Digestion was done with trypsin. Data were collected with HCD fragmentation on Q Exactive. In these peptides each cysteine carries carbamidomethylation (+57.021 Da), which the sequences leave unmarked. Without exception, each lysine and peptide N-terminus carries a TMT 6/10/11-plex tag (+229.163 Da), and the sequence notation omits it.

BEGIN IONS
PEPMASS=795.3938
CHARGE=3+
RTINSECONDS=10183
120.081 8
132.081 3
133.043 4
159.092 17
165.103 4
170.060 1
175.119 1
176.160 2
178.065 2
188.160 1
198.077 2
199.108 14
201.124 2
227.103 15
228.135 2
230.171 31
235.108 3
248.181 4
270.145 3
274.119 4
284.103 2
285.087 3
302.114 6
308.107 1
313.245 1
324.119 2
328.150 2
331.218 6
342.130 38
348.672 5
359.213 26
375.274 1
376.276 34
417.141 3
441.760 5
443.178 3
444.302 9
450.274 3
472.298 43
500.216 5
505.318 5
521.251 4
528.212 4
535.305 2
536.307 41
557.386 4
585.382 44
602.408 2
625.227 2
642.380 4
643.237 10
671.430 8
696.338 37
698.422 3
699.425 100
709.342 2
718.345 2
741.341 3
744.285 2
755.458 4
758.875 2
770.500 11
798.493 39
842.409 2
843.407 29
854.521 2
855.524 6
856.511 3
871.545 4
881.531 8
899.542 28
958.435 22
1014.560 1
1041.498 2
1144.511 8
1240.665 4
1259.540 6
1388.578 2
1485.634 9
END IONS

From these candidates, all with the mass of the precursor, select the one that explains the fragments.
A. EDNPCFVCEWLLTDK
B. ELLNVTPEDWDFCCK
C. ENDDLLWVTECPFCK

B (ELLNVTPEDWDFCCK). Matching b and y ions: 2 for A, 17 for B and 3 for C.

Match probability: 0.99
Fragment assignments: [(120.081, "imm F"), (133.043, "imm C(cam)"), (159.092, "imm W"), (199.108, "int. TP"), (201.124, "int. VT"), (227.103, "int. PE"), (228.135, "int. LN"), (230.171, "cleaved tag"), (274.119, "int. DW-CO"), (302.114, "int. DW"), (308.107, "int. FC"), (324.119, "int. PED-H2O"), (328.150, "int. TPE"), (331.218, "a1"), (342.130, "int. PED"), (348.672, "y3++"), (359.213, "b1"), (376.276, "y1"), (417.141, "int. DWD"), (443.178, "int. TPED"), (444.302, "a2"), (472.298, "b2"), (528.212, "int. PEDW"), (536.307, "y2"), (557.386, "a3"), (585.382, "b3"), (643.237, "int. PEDWD"), (671.430, "a4"), (696.338, "y3"), (699.425, "b4"), (770.500, "a5"), (798.493, "b5"), (843.407, "y4"), (871.545, "a6"), (881.531, "b6-H2O"), (899.542, "b6"), (958.435, "y5"), (1144.511, "y6"), (1240.665, "b9"), (1259.540, "y7"), (1388.578, "y8"), (1485.634, "y9")]